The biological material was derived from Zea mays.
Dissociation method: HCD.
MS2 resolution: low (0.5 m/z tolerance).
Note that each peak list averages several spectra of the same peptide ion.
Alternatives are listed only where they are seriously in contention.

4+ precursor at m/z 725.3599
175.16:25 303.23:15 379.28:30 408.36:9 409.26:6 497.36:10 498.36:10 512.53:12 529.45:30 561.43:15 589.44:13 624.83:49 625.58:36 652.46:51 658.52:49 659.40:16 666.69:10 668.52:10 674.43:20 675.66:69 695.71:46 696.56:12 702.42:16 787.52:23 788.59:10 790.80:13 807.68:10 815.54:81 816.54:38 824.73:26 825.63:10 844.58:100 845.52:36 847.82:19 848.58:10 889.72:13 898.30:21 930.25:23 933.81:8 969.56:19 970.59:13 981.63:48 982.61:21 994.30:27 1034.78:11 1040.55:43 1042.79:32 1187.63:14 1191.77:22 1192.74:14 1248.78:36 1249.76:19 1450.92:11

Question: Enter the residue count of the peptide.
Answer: Residue count: 25.

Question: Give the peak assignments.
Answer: y1 175.16, y2 303.23, b4 379.28, b7^2 408.36, y4 529.45, b6 652.46, y5 658.52, y5 13C 659.40, y11^2 675.66, y18^3 695.71, a7 787.52, b21^3 or y13-18^2 790.80, b7 815.54, b7 13C 816.54, y6 844.58, y6 13C 845.52, y15^2 930.25, b9 969.56, b9 13C 970.59, y7 981.63, y7 13C 982.61, y17^2 994.30, b10 1040.55, y18^2 1042.79, b11 1187.63, y9 1191.77, y9 13C 1192.74, y10 1248.78, y10 13C 1249.76, y12 1450.92

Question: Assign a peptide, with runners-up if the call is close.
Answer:
* GAHLLC[Carbamidomethyl]YPGAFNM[Oxidation]TTGPLHWELLQR (confidence 99%)

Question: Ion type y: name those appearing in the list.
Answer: y1, y2, y4, y5, y6, y7, y9, y10, y11, y12, y15, y17 and y18.

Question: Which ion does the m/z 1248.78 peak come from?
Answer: m/z 1248.78: y10, the last 10 residues (GPLHWELLQR), charge 1+.

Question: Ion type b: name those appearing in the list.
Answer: b4, b6, b7, b9, b10 and b11.